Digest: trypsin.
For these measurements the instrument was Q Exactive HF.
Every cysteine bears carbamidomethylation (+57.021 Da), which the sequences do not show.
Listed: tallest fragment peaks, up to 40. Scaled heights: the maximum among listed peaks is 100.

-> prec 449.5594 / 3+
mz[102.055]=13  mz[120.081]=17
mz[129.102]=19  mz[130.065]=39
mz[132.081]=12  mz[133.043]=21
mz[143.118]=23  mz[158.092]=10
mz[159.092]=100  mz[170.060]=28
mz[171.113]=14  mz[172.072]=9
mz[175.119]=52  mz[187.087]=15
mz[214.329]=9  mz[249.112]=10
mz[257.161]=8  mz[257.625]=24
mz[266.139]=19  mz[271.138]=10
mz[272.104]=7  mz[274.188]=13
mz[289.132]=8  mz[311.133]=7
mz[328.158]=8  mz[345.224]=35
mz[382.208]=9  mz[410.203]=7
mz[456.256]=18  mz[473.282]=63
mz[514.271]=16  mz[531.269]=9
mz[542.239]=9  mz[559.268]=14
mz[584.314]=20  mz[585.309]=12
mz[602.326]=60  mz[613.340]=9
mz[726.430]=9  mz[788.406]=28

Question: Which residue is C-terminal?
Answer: R, that is, arginine.

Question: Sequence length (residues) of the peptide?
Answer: Length: 11 residues.

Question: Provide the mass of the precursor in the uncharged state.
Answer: The neutral mass is 1345.656 Da, from (m/z − 1.00728) × 3.

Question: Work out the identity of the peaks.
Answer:
102.055  imm E
133.043  a1
143.118  int AV-CO
158.092  y1-NH3
159.092  imm W
171.113  int AV
172.072  int NG
175.119  y1
257.161  y2-NH3
271.138  int NGV
272.104  b2-NH3
274.188  y2
289.132  b2
345.224  y3
456.256  y4-NH3
473.282  y4
531.269  a5
542.239  b5-NH3
559.268  b5
584.314  y5-H2O
602.326  y5
788.406  y6

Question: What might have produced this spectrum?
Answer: CKNGVWEQAVR
Confidence in the match: very strong
Other contenders: none

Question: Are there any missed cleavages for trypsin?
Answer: Total missed: 1 (after K2).

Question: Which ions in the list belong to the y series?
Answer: y1, y2, y3, y4, y5 and y6.